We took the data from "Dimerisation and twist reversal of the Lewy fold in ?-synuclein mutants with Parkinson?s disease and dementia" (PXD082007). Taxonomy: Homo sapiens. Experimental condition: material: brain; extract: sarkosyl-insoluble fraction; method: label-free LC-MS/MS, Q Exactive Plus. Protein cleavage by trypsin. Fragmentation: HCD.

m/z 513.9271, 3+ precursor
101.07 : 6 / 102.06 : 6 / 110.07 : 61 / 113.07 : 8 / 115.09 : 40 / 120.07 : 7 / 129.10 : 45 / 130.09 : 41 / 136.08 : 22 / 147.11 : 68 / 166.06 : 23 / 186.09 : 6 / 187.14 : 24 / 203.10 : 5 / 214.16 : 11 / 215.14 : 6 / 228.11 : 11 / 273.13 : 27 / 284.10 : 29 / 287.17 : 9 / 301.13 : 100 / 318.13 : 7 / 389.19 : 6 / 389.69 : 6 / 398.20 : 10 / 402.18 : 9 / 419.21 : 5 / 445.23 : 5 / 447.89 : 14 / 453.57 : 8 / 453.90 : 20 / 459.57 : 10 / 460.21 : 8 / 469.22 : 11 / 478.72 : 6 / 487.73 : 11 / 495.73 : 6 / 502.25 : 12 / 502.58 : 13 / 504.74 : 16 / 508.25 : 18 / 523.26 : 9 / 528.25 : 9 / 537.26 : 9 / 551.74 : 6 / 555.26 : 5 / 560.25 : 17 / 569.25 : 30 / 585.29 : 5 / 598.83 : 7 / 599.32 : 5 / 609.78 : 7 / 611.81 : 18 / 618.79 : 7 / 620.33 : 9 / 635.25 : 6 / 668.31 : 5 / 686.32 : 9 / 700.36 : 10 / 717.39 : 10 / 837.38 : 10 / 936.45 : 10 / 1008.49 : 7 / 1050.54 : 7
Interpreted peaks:
301.13 → b2
147.11 → y1
110.07 → immonium H
129.10 → y1-H2O
130.09 → y1-NH3
569.25 → b10 2+
273.13 → a2
187.14 → int(TI-CO)
136.08 → immonium Y
611.81 → y11-NH3 2+
508.25 → precursor-NH3 3+
560.25 → b10-H2O 2+
504.74 → b9 2+
469.22 → b8 2+
459.57 → y12 3+
717.39 → y6
700.36 → y6-NH3
287.17 → y2-NH3
402.18 → b3
686.32 → b6
620.33 → y11 2+
460.21 → b8-H2O 2+
1008.49 → y9-NH3
609.78 → b11-H2O 2+
618.79 → b11 2+
102.06 → immonium E
186.09 → int(NA)
495.73 → b9-H2O 2+
215.14 → int(TI)
419.21 → y7-NH3 2+
668.31 → b6-H2O
Match: YHTINGHNAEVR(+0.98)K - fairly confident
Modified residues: citrullination on R12; Theoretical neutral mass: 1538.7590 Da; Error: +0.3 ppm; Matched intensity: 65%; Bonds covered: 10 of 12; From protein: Heterogeneous nuclear ribonucleoproteins A2/B1 (HNRNPA2B1, P22626); Location: 174-186; Organism: Homo sapiens; Precursor neutral mass: 1538.759 Da